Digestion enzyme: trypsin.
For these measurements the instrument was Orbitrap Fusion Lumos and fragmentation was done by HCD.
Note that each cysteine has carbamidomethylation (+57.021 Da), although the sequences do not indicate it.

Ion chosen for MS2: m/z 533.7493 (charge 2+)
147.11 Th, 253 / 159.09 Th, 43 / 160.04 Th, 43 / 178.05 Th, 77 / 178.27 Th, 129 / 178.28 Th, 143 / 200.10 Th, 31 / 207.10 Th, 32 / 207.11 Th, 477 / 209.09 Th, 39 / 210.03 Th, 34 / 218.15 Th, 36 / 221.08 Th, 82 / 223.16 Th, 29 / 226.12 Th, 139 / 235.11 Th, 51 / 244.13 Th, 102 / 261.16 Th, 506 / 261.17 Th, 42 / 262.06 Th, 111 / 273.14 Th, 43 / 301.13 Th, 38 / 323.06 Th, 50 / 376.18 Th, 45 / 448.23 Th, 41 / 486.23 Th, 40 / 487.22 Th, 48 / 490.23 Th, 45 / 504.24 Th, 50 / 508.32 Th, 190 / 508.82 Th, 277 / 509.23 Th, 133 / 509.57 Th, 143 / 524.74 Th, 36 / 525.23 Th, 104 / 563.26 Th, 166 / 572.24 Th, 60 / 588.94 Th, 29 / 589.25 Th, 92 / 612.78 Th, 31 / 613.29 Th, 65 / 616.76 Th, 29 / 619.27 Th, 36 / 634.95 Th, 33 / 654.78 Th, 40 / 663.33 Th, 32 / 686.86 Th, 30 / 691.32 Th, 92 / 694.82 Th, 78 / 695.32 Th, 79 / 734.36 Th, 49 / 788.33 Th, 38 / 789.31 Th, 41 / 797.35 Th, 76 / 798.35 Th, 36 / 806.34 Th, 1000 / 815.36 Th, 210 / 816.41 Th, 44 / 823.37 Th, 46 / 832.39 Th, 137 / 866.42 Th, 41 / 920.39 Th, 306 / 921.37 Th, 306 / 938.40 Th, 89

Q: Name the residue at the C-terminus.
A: K, that is, lysine.

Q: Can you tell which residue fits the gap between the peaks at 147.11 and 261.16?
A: Spacing 114.05 -> asparagine (N), residue mass 114.04.

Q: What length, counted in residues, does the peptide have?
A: It has 9 residues.

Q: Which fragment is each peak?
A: 147.11 y1 +K, 261.16 y2 +N, 376.18 y3 +D, 504.24 y4 +Q, 619.27 y5 +D, 832.39 y7 +GR, 490.23 y8 2+ +F, 235.11 b2 +SF, 448.23 b4 +GR, 563.26 b5 +D, 691.32 b6 +Q, 806.34 b7 +D, 920.39 b8 +N, 244.13 y2-NH3, 486.23 y4-H2O, 487.22 y4-NH3, 301.13 y5-H2O 2+, 815.36 y7-NH3, 788.33 b7-H2O, 789.31 b7-NH3, 207.11 a2, 663.33 a6, 524.74 p-H2O 2+, 525.23 p-NH3 2+

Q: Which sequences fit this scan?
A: SFGRDQDNK
Confidence: 99%

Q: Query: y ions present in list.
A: y1, y2, y3, y4, y5, y7 and y8.

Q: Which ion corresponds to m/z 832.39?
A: What appears at m/z 832.39 is y7, namely the last 7 residues (GRDQDNK), charge 1+.